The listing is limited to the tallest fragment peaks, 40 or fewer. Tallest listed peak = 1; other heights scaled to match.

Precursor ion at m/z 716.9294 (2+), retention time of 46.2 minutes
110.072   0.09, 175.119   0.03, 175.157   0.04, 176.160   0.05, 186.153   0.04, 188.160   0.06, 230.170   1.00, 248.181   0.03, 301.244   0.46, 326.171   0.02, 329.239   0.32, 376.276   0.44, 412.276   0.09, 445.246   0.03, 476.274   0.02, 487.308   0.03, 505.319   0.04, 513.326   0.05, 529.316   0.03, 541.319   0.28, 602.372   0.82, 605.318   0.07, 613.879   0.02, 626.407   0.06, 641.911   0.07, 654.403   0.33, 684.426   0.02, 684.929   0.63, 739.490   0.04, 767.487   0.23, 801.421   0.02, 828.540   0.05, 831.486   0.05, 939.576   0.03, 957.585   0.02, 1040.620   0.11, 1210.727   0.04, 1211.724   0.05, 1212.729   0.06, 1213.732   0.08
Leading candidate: (tmt)-VM(ox)ELLPEK(tmt)
Probability: 99%
Precursor error: +2.1 ppm
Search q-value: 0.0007
Fragment matches: 376.28 (y1), 505.32 (y2), 602.37 (y3), 828.54 (y5), 957.59 (y6), 329.24 (b1), 476.27 (b2), 605.32 (b3), 831.49 (b5), 487.31 (y2-H2O), 939.58 (y6-H2O), 1040.62 (y7-CH4SO), 412.28 (b2-CH4SO), 541.32 (b3-CH4SO), 654.40 (b4-CH4SO), 767.49 (b5-CH4SO), 301.24 (a1), 684.93 (precursor-CH4SO²⁺), 230.17 (tag ion)

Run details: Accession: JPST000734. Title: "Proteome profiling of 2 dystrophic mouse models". The biological source of the sample is Mus musculus. Proteolytic enzyme: trypsin. Fragmentation: HCD; instrument: Q Exactive.